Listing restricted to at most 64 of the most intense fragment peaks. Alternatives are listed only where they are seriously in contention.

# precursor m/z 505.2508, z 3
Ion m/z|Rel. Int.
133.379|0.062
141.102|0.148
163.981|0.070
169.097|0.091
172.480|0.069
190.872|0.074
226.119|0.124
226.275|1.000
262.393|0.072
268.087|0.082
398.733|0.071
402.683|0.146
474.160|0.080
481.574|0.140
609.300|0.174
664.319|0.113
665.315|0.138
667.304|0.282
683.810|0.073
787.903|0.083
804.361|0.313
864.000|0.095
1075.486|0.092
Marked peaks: 226.119 is y3²⁺ | 667.304 is y5 | 804.361 is y6 | 402.683 is y6²⁺ | 609.300 is y11²⁺ | 481.574 is y13³⁺ | 169.097 is b2 | 664.319 is y12-H2O²⁺ | 141.102 is a2
Matches:
1) APQAAGTIHTDFER [0.90]
Mods: none
Molecular formula: C65H100N20O22
Calculated mass: 1512.7321 Da
Precursor error: -1.0 ppm
Bond coverage: 6 of 13
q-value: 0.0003
Protein: Obg-like ATPase 1 (CHLRE_02g104900v5, A8I495)
Protein positions: 323-336
Taxon: Chlamydomonas reinhardtii
Stretches of unproven order: A4-I8, T10-D11, F12-R14

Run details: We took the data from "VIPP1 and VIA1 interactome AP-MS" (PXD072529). The study's record names Synechocystis sp. PCC 6803 and Chlamydomonas reinhardtii. Conditions of this sample: extract: co-immunoprecipitation eluate, in-gel trypsin digest. Proteolysis was carried out with trypsin. These are HCD spectra.